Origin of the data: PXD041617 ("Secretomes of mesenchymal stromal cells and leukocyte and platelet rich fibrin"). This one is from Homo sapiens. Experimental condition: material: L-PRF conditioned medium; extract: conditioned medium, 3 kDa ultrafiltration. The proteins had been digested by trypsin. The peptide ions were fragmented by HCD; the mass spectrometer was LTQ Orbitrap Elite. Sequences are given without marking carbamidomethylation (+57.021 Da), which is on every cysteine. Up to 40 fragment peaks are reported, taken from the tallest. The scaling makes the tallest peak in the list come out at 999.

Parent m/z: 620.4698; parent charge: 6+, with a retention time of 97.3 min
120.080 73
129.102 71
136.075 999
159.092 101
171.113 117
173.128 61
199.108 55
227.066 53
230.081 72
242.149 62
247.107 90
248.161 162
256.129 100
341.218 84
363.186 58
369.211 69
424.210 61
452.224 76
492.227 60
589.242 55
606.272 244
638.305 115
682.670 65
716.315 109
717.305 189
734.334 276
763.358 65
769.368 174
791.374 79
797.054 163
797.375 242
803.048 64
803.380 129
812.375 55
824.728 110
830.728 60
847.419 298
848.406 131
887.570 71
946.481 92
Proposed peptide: TPGIWLLHCHVTDHIHAGMETTYTVLQNEDTK
Chance of being right: 0.90
PTMs: only the fixed ones; Elemental formula: C163H249N45O51S2; Source protein: Ceruloplasmin (CP, P00450); Residues: 1032-1063; Protein's organism: Homo sapiens; Neutral mass: 3716.775 Da; Order taken from the database: T1-P2, W5-G18, M19-E20, T22-T24, T31-K32
Fragment ions:
248.161: y2
363.186: y3
492.227: y4
606.272: y5
734.334: y6
847.419: y7
424.210: y7^2+
946.481: y8
199.108: b2
256.129: b3
369.211: b4
682.670: b18^3+
769.368: b20^3+
803.048: b21^3+
129.102: y1-H2O
589.242: y5-NH3
716.315: y6-H2O
717.305: y6-NH3
171.113: a2
341.218: a4
242.149: internal LQ
136.075: immonium Y
159.092: immonium W
803.380: b21^3+ 13C